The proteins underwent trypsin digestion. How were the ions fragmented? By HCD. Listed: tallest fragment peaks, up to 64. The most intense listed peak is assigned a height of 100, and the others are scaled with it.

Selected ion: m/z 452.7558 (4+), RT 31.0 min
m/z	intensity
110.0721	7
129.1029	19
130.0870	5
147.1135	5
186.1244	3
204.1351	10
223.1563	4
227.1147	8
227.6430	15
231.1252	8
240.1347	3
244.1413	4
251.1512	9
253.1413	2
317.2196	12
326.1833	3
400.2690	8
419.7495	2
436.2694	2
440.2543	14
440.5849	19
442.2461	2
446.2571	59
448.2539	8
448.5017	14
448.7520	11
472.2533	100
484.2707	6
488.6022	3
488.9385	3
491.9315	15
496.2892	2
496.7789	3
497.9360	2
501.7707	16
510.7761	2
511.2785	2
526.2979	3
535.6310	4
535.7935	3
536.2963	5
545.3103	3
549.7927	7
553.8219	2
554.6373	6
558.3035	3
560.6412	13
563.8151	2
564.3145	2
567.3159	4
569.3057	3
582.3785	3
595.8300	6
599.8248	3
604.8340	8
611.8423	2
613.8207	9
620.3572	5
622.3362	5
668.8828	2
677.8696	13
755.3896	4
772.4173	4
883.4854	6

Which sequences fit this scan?
1. SRLDPLREMQKHLGK, almost certain

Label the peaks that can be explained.
y1 (147.1135), y2 (204.1351), y3 (317.2196), y4^2 (227.6430), y5 (582.3785), y9^2 (563.8151), y10^2 (620.3572), y11^2 (668.8828), y11^3 (446.2571), b2 (244.1413), b4 (472.2533), b5 (569.3057), b7^2 (419.7495), b8^2 (484.2707), b9^2 (549.7927), b10^2 (613.8207), b11^2 (677.8696), b12^3 (497.9360), b13^3 (535.6310), b14^3 (554.6373), y1-18 (129.1029), y1-17 (130.0870), y2-18 (186.1244), y4-18 (436.2694), y10-17^2 (611.8423), b2-17 (227.1147), precursor-18^4 (448.2539), precursor-17^4 (448.5017), internal HL-28 (223.1563), internal HL (251.1512), internal PLRE (496.2892), internal PLREMQ (755.3896), imm H (110.0721), precursor-17^4+i (448.7520), y9^2+i (564.3145)